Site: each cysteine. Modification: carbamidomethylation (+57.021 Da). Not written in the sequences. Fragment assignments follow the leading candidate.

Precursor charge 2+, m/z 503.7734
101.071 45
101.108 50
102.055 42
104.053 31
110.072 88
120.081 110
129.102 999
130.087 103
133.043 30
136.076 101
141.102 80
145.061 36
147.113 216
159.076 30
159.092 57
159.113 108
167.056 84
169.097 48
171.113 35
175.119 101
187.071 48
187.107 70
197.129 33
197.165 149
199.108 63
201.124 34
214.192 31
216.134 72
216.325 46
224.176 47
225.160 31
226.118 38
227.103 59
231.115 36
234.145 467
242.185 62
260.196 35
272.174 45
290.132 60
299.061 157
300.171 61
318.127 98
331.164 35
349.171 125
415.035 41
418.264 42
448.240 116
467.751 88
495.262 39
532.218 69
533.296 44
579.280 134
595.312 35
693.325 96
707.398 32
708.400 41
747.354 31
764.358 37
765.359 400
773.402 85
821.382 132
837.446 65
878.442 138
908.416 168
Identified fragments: y(1)+ (147.113); y(2)+ (234.145); y(3)+ (349.171); y(4)+ (448.240); y(5)+ (579.280); y(6)+ (765.359); y(7)+ (878.442); b(2)+ (242.185); b(6)+ (773.402); y(1)-H2O+ (129.102); y(1)-NH3+ (130.087); y(2)-H2O+ (216.134); y(3)-H2O+ (331.164); y(6)-H2O+ (747.354); b(2)-H2O+ (224.176); b(2)-NH3+ (225.160); a(1)+ (101.108); a(2)+ (214.192); prec-NH3++ (495.262); internal WMVD (532.218); immonium M (104.053); immonium W (159.092)
Top candidate: KIWMVDSK - 0.99
Chemical formula: C46H75N11O12S | Bond coverage: 7 of 7 | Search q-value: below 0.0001 | Order not fixed by the main ion series: none

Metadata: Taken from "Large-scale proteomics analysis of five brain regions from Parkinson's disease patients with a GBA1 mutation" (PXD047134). organism=Homo sapiens. Recorded for this sample: material: brain tissue; clinical group: idiopathic Parkinson's disease. The digest was prepared with trypsin. Data were collected with HCD fragmentation on Q Exactive HF.